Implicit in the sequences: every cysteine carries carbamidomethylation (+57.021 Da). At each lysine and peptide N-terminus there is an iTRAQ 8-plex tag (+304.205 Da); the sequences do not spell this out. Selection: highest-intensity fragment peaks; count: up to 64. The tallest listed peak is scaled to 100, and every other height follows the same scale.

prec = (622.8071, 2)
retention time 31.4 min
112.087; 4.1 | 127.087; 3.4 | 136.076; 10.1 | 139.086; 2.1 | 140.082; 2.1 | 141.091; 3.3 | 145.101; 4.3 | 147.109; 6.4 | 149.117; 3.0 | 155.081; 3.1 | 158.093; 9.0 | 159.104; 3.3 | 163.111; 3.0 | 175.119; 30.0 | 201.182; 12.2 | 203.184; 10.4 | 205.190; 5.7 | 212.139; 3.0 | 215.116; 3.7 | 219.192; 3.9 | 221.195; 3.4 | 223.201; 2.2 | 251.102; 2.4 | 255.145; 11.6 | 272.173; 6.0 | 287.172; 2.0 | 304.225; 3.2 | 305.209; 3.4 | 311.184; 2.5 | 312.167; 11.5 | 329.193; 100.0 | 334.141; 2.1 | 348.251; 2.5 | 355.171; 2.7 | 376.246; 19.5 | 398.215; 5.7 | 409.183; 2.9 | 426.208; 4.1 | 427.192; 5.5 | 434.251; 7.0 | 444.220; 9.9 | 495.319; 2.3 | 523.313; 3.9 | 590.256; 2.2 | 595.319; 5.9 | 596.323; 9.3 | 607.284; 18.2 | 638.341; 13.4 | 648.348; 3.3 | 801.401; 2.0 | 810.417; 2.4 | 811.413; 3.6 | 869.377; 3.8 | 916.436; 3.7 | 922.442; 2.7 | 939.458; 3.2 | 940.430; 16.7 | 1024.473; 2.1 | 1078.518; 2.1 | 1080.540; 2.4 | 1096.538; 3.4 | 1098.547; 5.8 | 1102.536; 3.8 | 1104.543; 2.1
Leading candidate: AFDYN[Deamidated]GPR
Match probability: 90%
Modifications: deamidation on N5 | Chemical formula: C49[13C]7H81N14[15N]O17 | Theoretical neutral mass: 1243.6140 Da | Mass error: -11.5 ppm | Intensity explained: 62% | Cleavages seen: 7 of 7 | Precursor neutral mass: 1243.600 Da | Order not shown by the fragments: none
Annotated peaks: y1+ (175.119), y2+ (272.173), y3+ (329.193), y4+ (444.220), y5+ (607.284), y7+ (869.377), b1+ (376.246), b2+ (523.313), b3+ (638.341), b4+ (801.401), b5+ (916.436), y1-NH3+ (158.093), y2-NH3+ (255.145), y3-H2O+ (311.184), y3-NH3+ (312.167), y4-H2O+ (426.208), y4-NH3+ (427.192), y5-NH3+ (590.256), a1+ (348.251), a2+ (495.319), int GP-CO (127.087), int GP (155.081), imm. R-NH3 (112.087), imm. Y (136.076)

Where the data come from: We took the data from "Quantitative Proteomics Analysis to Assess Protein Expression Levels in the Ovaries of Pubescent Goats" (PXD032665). Sample organism: Capra hircus. Sample conditions: strain: Anhui white goat; material: ovary; itraq mix: prepubertal and pubertal ovaries. The peptides come from proteins digested with trypsin. MS/MS acquired on Q Exactive HF.